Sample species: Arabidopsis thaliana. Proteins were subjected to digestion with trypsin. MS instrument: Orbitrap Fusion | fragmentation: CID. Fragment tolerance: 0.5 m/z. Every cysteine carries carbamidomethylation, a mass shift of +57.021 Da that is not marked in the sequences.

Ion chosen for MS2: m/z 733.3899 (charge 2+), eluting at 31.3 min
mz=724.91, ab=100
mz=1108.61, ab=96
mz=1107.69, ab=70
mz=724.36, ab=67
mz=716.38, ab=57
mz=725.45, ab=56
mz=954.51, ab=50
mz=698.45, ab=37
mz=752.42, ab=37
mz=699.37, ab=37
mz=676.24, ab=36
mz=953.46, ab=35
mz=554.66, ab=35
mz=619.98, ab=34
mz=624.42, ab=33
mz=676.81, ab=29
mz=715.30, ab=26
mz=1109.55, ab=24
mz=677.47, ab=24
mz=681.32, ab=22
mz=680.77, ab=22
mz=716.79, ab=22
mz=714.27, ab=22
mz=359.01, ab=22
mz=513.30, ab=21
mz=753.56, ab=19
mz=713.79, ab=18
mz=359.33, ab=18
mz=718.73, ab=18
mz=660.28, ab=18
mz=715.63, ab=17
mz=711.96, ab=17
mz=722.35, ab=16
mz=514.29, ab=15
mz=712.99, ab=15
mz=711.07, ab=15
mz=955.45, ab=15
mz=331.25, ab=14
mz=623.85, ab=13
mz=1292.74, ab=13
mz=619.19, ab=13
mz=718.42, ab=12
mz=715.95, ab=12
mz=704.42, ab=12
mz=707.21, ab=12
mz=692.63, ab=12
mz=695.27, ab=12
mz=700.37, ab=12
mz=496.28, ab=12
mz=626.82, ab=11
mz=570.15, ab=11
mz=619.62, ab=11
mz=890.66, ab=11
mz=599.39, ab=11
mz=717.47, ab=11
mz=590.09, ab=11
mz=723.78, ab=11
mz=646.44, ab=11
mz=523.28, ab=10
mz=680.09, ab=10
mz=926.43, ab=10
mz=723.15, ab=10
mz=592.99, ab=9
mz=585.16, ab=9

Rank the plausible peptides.
AMRPGGGSPAAPAGLR, 99%

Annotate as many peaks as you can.
331.25 is a3 | 496.28 is y5-NH3 or b5-NH3 | 513.30 is y5 or b5 | 554.66 is y13^2 | 570.15 is b6 | 599.39 is a7 | 646.44 is b15^2 | 714.27 is b8 | 724.36 is precursor-H2O^2 | 752.42 is y8 | 753.56 is y8 M+1 | 953.46 is y11 | 1107.69 is y13